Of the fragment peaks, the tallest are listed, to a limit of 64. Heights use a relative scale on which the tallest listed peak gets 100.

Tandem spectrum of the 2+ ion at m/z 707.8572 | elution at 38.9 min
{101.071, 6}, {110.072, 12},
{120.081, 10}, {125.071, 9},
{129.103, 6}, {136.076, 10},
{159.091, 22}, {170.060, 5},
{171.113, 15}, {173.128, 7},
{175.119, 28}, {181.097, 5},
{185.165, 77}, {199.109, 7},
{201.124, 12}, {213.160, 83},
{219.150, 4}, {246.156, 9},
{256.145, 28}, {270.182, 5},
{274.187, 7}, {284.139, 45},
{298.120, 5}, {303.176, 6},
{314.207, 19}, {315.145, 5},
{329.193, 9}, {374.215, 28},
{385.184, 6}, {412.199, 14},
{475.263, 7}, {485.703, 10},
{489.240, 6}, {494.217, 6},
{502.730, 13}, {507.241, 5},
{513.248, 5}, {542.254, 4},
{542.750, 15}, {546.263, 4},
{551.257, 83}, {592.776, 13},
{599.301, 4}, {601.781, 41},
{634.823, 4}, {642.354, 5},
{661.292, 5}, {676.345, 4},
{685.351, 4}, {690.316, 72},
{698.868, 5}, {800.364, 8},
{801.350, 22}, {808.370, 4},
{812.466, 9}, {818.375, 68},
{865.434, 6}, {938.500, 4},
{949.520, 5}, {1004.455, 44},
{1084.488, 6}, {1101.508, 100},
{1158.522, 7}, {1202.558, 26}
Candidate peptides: {"LVTPWQSNDAQR": "high"}
PTMs: none; Mass error: -0.2 ppm; Intensity explained: 82%; Taxon: Frankia alni; Precursor neutral mass: 1413.700 Da
Fragment annotation: 101.07 is immonium Q, 159.09 is immonium W, 171.11 is internal TP-CO, 173.13 is internal VT-CO, 175.12 is y(1)+, 181.10 is internal TP-H2O, 185.17 is a(2)+, 199.11 is internal TP, 201.12 is internal VT, 213.16 is b(2)+, 256.15 is internal PW-CO, 284.14 is internal PW, 303.18 is y(2)+, 314.21 is b(3)+, 315.15 is internal WQ, 374.22 is y(3)+, 412.20 is internal PWQ, 489.24 is y(4)+, 494.22 is y(8)-NH3++, 502.73 is y(8)++, 513.25 is internal TPWQ, 542.25 is y(9)-H2O++, 551.26 is y(9)++, 592.78 is y(10)-H2O++, 601.78 is y(10)++, 690.32 is y(6)+, 800.36 is y(7)-H2O+, 801.35 is y(7)-NH3+, 818.38 is y(7)+, 1004.46 is y(8)+, 1084.49 is y(9)-NH3+, 1101.51 is y(9)+, 1202.56 is y(10)+

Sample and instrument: The sample derives from Frankia alni ACN14a. The sample: strain: ACN14a. Cleavage enzyme: trypsin. What were the spectra measured on? Q Exactive.